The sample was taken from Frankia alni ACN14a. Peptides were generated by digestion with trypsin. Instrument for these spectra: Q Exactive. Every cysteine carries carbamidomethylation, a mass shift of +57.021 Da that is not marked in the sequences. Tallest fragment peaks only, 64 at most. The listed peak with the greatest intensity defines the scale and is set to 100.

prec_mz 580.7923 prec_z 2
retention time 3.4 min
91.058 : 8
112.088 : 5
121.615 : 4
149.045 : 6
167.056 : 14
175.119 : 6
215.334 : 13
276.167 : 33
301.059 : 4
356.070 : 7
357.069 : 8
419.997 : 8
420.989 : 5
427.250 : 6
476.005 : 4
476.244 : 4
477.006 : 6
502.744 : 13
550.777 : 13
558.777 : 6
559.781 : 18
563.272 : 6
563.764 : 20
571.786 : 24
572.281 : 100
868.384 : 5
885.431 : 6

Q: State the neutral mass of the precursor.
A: Multiplying (m/z − 1.00728) by 2 gives a neutral mass of 1159.570 Da.

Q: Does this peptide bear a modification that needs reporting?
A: Modifications to report: none.

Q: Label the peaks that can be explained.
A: y1 = 175.119, y2 = 276.167, y4 = 476.244, b3 = 427.250, b7 = 885.431, b7-NH3 = 868.384, precursor-H2O++ = 571.786, precursor-NH3++ = 572.281, imm R-NH3 = 112.088

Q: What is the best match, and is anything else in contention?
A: NRREEAETR, 95%

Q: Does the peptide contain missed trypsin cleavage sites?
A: No cut occurred after R2 and R3, so the count is 2.

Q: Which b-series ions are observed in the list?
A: b3 and b7.